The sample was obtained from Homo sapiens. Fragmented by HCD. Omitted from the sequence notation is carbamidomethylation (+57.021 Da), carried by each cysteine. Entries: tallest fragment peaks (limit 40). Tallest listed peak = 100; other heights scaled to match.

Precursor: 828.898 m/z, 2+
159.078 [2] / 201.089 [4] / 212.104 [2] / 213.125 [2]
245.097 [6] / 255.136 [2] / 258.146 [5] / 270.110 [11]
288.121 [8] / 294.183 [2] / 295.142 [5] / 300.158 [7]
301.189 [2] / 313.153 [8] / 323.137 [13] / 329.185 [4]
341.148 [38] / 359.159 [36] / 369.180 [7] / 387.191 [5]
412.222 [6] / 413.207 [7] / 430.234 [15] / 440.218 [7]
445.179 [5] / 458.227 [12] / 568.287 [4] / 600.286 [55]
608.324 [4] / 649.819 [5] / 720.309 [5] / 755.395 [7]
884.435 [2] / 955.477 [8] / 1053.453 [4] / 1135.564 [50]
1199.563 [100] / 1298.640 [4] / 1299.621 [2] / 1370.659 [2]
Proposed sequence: EASAVPM(+15.99)AEFQWFK
Match probability: 0.99
PTMs: oxidation on M7 | Formula: C77H109N17O22S | Calculated monoisotopic mass: 1655.7654 Da | Matched intensity: 84% | Bond coverage: 9 of 13 | Source protein: Opioid-binding protein/cell adhesion molecule (OPCML, Q14982) | Location: 245-258 | Organism: Homo sapiens
Identified fragments: 159.078 (internal-AS), 201.089 (b2), 245.097 (internal-PM(+15.99)), 258.146 (internal-SAV), 270.110 (b3-H2O), 288.121 (b3), 294.183 (y2), 329.185 (internal-ASAV), 341.148 (b4-H2O), 359.159 (b4), 430.234 (a5), 440.218 (b5-H2O), 445.179 (internal-PM(+15.99)AE), 458.227 (b5), 568.287 (y9-CH4SO(2+)), 600.286 (y9(2+)), 608.324 (y4), 649.819 (y10(2+)), 720.309 (internal-PM(+15.99)AEFQ), 755.395 (y5), 884.435 (y6), 955.477 (y7), 1135.564 (y9-CH4SO), 1199.563 (y9), 1298.640 (y10)